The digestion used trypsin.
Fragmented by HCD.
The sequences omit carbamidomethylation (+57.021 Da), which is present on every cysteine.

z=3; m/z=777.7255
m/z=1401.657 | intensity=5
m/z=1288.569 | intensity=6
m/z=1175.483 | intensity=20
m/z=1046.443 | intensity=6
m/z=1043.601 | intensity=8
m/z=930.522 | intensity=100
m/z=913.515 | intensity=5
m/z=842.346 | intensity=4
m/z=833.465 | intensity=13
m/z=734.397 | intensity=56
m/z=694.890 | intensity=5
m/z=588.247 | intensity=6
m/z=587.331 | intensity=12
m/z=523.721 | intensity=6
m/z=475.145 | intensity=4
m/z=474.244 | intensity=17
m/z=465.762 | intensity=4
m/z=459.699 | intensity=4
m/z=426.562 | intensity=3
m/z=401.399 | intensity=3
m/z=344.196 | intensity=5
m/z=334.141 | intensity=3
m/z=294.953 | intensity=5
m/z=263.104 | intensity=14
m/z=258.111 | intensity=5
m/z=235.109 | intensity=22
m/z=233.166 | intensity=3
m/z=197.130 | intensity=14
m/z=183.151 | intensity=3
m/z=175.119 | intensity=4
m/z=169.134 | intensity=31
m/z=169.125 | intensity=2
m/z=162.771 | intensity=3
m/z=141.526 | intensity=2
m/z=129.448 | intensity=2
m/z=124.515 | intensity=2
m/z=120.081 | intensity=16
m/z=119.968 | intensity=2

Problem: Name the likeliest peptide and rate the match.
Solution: N(deam)FAADHFNQEILPVFLNANR
Posterior probability: 99%
Other candidates: n/a

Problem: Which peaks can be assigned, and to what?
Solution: immonium F (120.08) | PV-CO internal (169.13) | y1 (175.12) | PV internal (197.13) | a2 (235.11) | QE internal (258.11) | b2 (263.10) | b3 (334.14) | PVF internal (344.20) | b8++ (459.70) | y8++ (465.76) | y4 (474.24) | b9++ (523.72) | y5 (587.33) | b10++ (588.25) | y6 (734.40) | y7 (833.47) | y8 (930.52) | y9 (1043.60) | b9 (1046.44) | b10 (1175.48) | b11 (1288.57) | b12 (1401.66)

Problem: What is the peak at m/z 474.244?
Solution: The signal at m/z 474.244 corresponds to y4, namely the last 4 residues (NANR), charge 1+.